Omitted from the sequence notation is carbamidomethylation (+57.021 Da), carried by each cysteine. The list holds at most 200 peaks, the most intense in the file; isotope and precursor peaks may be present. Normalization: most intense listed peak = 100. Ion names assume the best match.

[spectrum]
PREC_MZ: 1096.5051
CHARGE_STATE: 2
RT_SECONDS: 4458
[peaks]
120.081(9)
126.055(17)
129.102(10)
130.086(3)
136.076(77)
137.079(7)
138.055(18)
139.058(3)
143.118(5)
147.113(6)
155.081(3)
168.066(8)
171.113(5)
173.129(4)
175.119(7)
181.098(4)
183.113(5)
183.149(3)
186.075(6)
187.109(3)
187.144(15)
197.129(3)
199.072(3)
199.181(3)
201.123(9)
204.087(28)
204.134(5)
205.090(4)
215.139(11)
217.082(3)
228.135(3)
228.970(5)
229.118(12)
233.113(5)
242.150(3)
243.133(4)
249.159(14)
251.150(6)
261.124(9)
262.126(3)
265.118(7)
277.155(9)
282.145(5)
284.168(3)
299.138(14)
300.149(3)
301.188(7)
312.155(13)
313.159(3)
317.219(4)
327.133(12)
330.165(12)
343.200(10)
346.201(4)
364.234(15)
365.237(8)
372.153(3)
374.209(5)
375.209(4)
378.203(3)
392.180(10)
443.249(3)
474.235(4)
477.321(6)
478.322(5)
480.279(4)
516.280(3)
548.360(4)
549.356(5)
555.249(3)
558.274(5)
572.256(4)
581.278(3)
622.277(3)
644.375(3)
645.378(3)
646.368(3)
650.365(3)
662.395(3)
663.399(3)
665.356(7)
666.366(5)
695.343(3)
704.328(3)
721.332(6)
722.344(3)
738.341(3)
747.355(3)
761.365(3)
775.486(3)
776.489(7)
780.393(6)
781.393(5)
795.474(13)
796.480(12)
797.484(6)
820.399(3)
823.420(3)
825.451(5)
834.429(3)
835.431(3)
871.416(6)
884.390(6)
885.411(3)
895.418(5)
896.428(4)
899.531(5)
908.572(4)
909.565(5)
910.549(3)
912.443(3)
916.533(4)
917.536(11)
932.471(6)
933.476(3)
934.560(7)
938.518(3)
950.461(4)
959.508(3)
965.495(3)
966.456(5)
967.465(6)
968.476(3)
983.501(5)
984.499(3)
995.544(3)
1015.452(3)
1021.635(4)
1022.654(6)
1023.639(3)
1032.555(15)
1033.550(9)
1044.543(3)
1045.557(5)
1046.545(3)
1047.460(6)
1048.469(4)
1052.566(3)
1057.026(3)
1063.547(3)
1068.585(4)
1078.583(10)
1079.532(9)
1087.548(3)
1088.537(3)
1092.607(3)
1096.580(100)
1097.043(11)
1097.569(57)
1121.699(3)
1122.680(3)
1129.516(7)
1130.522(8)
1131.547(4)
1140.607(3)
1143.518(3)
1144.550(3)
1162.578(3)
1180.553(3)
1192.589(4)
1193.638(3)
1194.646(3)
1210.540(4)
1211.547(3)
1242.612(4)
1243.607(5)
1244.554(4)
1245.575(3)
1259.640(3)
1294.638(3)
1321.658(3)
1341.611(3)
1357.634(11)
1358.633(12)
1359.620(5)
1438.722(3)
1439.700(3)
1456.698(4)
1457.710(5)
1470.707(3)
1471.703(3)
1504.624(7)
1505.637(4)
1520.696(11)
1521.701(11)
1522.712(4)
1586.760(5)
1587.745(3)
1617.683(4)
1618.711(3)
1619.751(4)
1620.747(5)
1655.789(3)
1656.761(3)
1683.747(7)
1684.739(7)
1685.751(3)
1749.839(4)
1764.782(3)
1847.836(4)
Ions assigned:
- y2, 233.11
- y3, 346.20
- b2, 215.14
- b3, 343.20
- b4, 474.24
- b7, 871.42
- b10, 1244.55
- b11, 1357.63
- b12, 1520.70
- b13, 1683.75
- b2-H2O, 197.13
- b8-H2O, 950.46
- b10-CH4SO, 1180.55
- b12-CH4SO, 1456.70
- b13-CH4SO, 1619.75
- a2, 187.14
- internal YLD, 392.18
- internal YYLD, 555.25
- internal PHPM[Oxidation]EI, 721.33
- Y immonium, 136.08
- Y immonium isotope, 137.08
- b11 isotope, 1358.63
- b12-CH4SO isotope, 1457.71
- b12 isotope, 1521.70
- b12 2nd isotope, 1522.71
- b13-CH4SO isotope, 1620.75
- b13 isotope, 1684.74
- b13 2nd isotope, 1685.75
Rank 1: TLQMYPHPM[Oxidation]EIYYYLDV
Confidence in the match: almost certain
Alternative assignments: -
Modified residues: oxidation on M9; Precursor mass error: -2.3 ppm; Bond coverage: 10 of 16; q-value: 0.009; Measured neutral mass: 2190.996 Da; Stretches of unproven order: T1-L2, Y5-H7, P8-E10, D16-V17

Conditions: Experimental condition: organism: Metallosphaera javensis and Candidatus Micrarchaeota ARM-1; material: whole cells; treatment: co-culture with symbiont ARM-1. Digested with trypsin. Mass spectrometer: Orbitrap Exploris 480. Fragmentation method: HCD.